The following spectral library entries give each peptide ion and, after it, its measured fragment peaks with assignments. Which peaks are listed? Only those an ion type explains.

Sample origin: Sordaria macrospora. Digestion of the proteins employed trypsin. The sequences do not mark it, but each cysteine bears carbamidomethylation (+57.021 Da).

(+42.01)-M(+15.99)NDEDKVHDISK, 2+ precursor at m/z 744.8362
110.071 -> 118 H immonium
129.102 -> 609 y1-H2O
130.086 -> 137 y1-NH3
147.113 -> 267 y1
190.053 -> 999 b1
216.133 -> 215 y2-H2O
230.077 -> 143 ND internal
234.144 -> 833 y2
253.092 -> 119 HD internal
347.229 -> 454 y3
366.176 -> 64 HDI internal
419.123 -> 78 b3
462.254 -> 362 y4
474.145 -> 119 NDED internal
571.724 -> 265 b9^2+
581.302 -> 59 y5-H2O
599.315 -> 522 y5
650.311 -> 170 y11^2+
698.379 -> 285 y6
712.838 -> 776 precursor-CH4SO^2+
890.348 -> 211 b7
941.504 -> 261 y8
963.421 -> 170 b8-CH4SO
1027.410 -> 71 b8
1070.536 -> 185 y9
1142.430 -> 203 b9
1185.571 -> 161 y10
1299.619 -> 266 y11
Assignment confidence: high

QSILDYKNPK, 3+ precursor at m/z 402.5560
84.044 -> 124 Q-NH3 immonium
84.081 -> 193 K-NH3 immonium
86.097 -> 999 L/I immonium
129.102 -> 373 y1-H2O
136.076 -> 348 Y immonium
147.113 -> 109 y1
173.128 -> 133 SI-CO internal
198.087 -> 117 b2-H2O
201.123 -> 84 SI internal
244.165 -> 180 y2
311.170 -> 111 b3-H2O
358.208 -> 201 y3
382.699 -> 127 y6^2+
424.256 -> 93 b4-H2O
439.243 -> 201 y7^2+
486.303 -> 258 y4
539.283 -> 255 b5-H2O
649.366 -> 850 y5
764.396 -> 233 y6
877.474 -> 134 y7
944.483 -> 86 b8-H2O
Assignment confidence: high

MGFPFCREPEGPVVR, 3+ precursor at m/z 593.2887
161.075 -> 40 a2
175.119 -> 123 y1
189.069 -> 200 b2
217.134 -> 97 FP-CO internal
245.128 -> 28 FP internal
336.137 -> 95 b3
470.307 -> 42 y4
481.578 -> 123 y12^3+
527.330 -> 218 y5
561.261 -> 32 PFCR internal
599.805 -> 122 y10^2+
690.303 -> 69 PFCRE internal
712.858 -> 31 y12-H2O^2+
713.348 -> 69 y12-NH3^2+
721.863 -> 999 y12^2+
753.429 -> 165 y7
795.402 -> 95 y13^2+
823.908 -> 284 y14^2+
882.463 -> 52 y8
1345.669 -> 412 y11
Assignment confidence: high

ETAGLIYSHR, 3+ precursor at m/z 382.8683
84.045 -> 79 E-H2O immonium
86.097 -> 835 L/I immonium
102.055 -> 47 a1
110.071 -> 43 H immonium
129.066 -> 36 AG internal
136.076 -> 381 Y immonium
143.118 -> 140 GL-CO internal
171.113 -> 70 GL internal
175.119 -> 168 y1
213.086 -> 72 b2-H2O
242.150 -> 146 AGL internal
281.639 -> 54 y4^2+
284.124 -> 42 b3-H2O
312.179 -> 53 y2
338.181 -> 85 y5^2+
341.147 -> 67 b4-H2O
399.210 -> 416 y3
423.234 -> 80 y7^2+
458.750 -> 52 y8^2+
544.258 -> 49 y4-H2O
562.274 -> 999 y4
675.358 -> 373 y5
Assignment confidence: high

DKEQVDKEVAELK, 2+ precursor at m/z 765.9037
129.102 -> 921 y1-H2O
130.086 -> 335 y1-NH3
147.113 -> 517 y1
226.118 -> 470 b2-H2O
242.187 -> 132 y2-H2O
244.128 -> 314 b2
260.197 -> 999 y2
355.160 -> 318 b3-H2O
371.229 -> 117 y3-H2O
373.172 -> 485 b3
389.240 -> 182 y3
460.274 -> 317 y4
484.205 -> 159 b4-NH3
501.230 -> 185 b4
559.345 -> 299 y5
572.301 -> 112 a5
583.274 -> 108 b5-NH3
600.296 -> 302 b5
635.340 -> 169 y11-H2O^2+
644.340 -> 335 y11^2+
688.392 -> 252 y6
708.390 -> 391 y12^2+
715.326 -> 277 b6
816.480 -> 412 y7
843.419 -> 110 b7
931.506 -> 816 y8
954.457 -> 133 b8-H2O
1030.576 -> 633 y9
1071.530 -> 357 b9
1142.562 -> 143 b10
1158.638 -> 590 y10
1269.652 -> 184 y11-H2O
1271.604 -> 658 b11
1287.675 -> 553 y11
1384.690 -> 365 b12
Assignment confidence: high